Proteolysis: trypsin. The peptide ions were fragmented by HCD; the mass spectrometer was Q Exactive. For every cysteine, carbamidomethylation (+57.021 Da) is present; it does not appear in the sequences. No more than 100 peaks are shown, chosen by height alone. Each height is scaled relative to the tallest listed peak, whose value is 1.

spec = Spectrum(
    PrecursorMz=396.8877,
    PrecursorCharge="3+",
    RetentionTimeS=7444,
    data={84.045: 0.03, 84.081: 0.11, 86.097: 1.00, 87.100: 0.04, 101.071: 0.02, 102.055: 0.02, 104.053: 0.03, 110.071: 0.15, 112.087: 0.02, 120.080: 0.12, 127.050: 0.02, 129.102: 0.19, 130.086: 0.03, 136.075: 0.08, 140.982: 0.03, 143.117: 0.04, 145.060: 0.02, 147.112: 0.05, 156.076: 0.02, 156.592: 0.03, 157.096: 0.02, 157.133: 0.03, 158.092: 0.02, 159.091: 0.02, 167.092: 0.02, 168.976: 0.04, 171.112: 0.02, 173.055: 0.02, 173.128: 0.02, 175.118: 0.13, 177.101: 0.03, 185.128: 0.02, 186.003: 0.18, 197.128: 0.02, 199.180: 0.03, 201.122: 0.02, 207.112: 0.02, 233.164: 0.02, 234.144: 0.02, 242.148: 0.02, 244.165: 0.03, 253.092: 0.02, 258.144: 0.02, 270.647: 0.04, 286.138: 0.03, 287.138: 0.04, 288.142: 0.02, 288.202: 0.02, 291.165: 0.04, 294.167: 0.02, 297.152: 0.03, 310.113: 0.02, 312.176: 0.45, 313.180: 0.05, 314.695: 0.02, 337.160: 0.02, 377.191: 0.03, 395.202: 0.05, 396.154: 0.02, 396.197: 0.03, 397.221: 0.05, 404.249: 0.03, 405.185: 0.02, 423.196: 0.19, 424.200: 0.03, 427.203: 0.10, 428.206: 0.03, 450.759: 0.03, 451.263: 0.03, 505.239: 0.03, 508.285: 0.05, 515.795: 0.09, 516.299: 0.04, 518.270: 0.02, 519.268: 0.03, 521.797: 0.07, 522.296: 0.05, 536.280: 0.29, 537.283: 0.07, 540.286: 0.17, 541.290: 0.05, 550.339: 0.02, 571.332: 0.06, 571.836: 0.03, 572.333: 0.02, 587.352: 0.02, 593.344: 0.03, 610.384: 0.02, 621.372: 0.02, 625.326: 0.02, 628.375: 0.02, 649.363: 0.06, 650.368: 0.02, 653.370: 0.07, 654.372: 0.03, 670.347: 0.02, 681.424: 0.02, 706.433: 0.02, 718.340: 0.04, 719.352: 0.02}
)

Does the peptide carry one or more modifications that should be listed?
Yes, it bears deamidation on N2.

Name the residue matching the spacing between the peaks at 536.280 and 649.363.
A difference of 113.083 is observed; it matches leucine or isoleucine (L/I), residue mass 113.084.

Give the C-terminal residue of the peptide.
Arginine (R)

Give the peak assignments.
175.118 -> y1, 312.176 -> y2, 156.592 -> y2++, 427.203 -> y3, 540.286 -> y4, 270.647 -> y4++, 653.370 -> y5, 253.092 -> b2, 127.050 -> b2++, 310.113 -> b3, 423.196 -> b4, 536.280 -> b5, 649.363 -> b6, 158.092 -> y1-NH3, 294.167 -> y2-H2O, 405.185 -> b4-H2O, 518.270 -> b5-H2O, 395.202 -> a4, 508.285 -> a5, 621.372 -> a6, 143.117 -> internal GI-CO, 145.060 -> internal N[Deamidated]G-CO, 171.112 -> internal GI, 173.055 -> internal N[Deamidated]G, 286.138 -> internal N[Deamidated]GI, 86.097 -> L/I immonium, 110.071 -> H immonium, 112.087 -> R-NH3 immonium, 87.100 -> L/I immonium M+1, 313.180 -> y2 M+1, 424.200 -> b4 M+1, 428.206 -> y3 M+1, 537.283 -> b5 M+1, 541.290 -> y4 M+1, 650.368 -> b6 M+1, 654.372 -> y5 M+1

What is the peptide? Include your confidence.
HN[Deamidated]GILILDHR
Probability correct: 98%

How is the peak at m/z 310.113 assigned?
m/z 310.113, ion b3, the first 3 residues (HNG), charge 1+.

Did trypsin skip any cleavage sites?
Missed cleavages: none.